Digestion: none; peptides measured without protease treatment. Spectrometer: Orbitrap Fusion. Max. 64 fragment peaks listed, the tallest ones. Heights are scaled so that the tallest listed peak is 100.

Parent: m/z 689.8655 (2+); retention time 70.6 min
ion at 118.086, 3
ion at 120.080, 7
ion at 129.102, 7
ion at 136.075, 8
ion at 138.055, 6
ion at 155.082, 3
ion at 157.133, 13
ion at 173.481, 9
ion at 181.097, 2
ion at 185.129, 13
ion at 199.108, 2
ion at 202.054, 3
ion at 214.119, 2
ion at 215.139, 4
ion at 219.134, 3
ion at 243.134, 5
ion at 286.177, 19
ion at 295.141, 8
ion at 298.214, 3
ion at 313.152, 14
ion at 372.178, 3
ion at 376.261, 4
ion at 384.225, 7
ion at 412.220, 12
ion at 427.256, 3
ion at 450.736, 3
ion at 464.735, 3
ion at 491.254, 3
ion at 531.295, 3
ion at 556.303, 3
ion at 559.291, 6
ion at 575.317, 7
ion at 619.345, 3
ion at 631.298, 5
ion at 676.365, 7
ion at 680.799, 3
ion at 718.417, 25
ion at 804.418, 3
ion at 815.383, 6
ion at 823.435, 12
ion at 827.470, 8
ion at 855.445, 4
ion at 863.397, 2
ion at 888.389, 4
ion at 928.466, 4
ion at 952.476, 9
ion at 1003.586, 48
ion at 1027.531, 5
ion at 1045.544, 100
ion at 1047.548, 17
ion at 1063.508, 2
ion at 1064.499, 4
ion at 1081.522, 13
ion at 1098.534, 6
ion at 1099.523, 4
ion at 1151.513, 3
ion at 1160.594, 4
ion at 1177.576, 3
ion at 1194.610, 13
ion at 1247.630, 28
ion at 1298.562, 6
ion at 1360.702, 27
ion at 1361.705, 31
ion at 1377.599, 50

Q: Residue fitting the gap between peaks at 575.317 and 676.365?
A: The step is 101.048; threonine (T) has residue mass 101.048 and matches it.

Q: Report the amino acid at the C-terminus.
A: That is leucine or isoleucine (L/I).

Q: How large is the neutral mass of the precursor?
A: It comes to 1377.716 Da, via (m/z − 1.00728) × 2.

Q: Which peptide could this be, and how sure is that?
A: AIIEEFTKNNSL (99%)

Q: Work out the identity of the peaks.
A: 120.08: imm. F; 157.13: a2; 185.13: b2; 219.13: y2; 298.21: b3; 372.18: int(IEE); 412.22: y7 2+; 427.26: b4; 556.30: b5; 575.32: y5; 676.37: y6; 804.42: b7; 823.44: y7; 952.48: y8; 1063.51: y9-H2O; 1064.50: y9-NH3; 1081.52: y9; 1160.59: b10; 1177.58: y10-NH3; 1194.61: y10; 1247.63: b11

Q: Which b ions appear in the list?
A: b2, b3, b4, b5, b7, b10 and b11.